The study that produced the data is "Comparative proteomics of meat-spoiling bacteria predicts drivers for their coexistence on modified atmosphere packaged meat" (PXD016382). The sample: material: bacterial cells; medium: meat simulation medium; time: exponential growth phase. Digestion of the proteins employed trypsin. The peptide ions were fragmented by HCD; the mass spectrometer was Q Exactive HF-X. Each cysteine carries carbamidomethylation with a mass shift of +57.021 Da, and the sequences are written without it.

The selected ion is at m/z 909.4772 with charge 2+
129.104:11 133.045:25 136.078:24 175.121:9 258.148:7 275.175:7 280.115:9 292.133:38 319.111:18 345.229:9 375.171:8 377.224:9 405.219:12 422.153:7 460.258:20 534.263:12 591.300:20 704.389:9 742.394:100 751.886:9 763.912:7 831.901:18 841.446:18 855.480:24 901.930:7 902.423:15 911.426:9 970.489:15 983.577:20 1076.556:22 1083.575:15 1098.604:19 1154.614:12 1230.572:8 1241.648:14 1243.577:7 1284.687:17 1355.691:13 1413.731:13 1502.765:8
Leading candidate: GAYIEWDKLPGGGEGIR
ID confidence: firm, 99%
Also possible: none found
Molecular formula: C82H124N22O25
Theoretical neutral mass: 1816.9108 Da
Error: +16.0 ppm
Explained intensity: 52%
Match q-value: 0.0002
Order not fixed by the main ion series: G1-Y3, P10-E14, G15-I16
Matched peaks:
mz,ion
742.394,y8
292.133,b3
855.480,y9
136.078,imm. Y
1076.556,b9
983.577,y10
1098.604,y11
1284.687,y12
1413.731,y13
534.263,b5
405.219,b4
345.229,y3
175.121,y1
377.224,a4
763.912,y14(2+)